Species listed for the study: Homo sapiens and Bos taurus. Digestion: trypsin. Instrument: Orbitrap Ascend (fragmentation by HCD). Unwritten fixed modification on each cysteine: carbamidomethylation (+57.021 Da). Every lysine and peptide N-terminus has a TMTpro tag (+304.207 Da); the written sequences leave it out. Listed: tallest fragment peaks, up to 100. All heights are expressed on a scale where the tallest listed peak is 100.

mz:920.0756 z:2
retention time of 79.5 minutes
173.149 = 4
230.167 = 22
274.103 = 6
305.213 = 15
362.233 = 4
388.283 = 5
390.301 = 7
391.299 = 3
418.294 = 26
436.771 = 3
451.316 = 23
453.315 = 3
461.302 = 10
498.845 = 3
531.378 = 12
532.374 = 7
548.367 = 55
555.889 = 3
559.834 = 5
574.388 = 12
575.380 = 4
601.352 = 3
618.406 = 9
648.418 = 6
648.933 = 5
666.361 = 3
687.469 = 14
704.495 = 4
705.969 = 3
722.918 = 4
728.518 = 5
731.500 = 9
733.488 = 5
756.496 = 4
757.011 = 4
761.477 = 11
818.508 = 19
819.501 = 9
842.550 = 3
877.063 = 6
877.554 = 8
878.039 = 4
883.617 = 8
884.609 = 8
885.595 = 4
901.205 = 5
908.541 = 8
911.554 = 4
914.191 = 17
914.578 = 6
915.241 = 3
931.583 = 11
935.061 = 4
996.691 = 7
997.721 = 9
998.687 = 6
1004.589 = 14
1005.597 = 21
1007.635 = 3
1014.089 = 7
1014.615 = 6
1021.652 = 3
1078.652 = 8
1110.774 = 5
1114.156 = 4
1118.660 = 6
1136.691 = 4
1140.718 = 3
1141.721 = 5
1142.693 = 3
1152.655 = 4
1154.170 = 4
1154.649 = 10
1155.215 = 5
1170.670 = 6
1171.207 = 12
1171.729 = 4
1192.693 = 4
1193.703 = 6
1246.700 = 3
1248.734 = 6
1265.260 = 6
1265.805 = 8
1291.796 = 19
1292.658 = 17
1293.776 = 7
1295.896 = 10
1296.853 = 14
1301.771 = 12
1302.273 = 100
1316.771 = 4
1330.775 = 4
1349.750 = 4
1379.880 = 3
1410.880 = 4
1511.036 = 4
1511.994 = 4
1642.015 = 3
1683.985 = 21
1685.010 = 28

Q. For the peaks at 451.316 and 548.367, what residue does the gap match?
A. Observed difference: 97.051. Matching residue: proline (P). Residue mass: 97.053.

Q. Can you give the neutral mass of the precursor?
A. It is 1838.137 Da, since (m/z − 1.00728) × 2 gives that value.

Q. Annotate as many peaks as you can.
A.
- 305.213: whole tag
- 362.233: b1
- 451.316: y1
- 461.302: b2
- 548.367: y2
- 574.388: b3
- 687.469: b4
- 761.477: y5
- 818.508: b5
- 908.541: y6
- 911.554: prec-NH3++
- 931.583: b6
- 1004.589: y7-NH3
- 1021.652: y7
- 1078.652: b7
- 1152.655: y8
- 1192.693: b9
- 1193.703: b9 iso1
- 1248.734: y9-NH3
- 1291.796: b10

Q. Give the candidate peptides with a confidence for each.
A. GVLLMLFGGVPK (high)

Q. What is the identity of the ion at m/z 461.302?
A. What appears at m/z 461.302 is b2, namely the first 2 residues (GV), charge 1+.

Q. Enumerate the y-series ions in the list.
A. y1, y2, y5, y6, y7 and y8.

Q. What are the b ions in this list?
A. b1, b2, b3, b4, b5, b6, b7, b9 and b10.

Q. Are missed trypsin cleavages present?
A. No site was missed.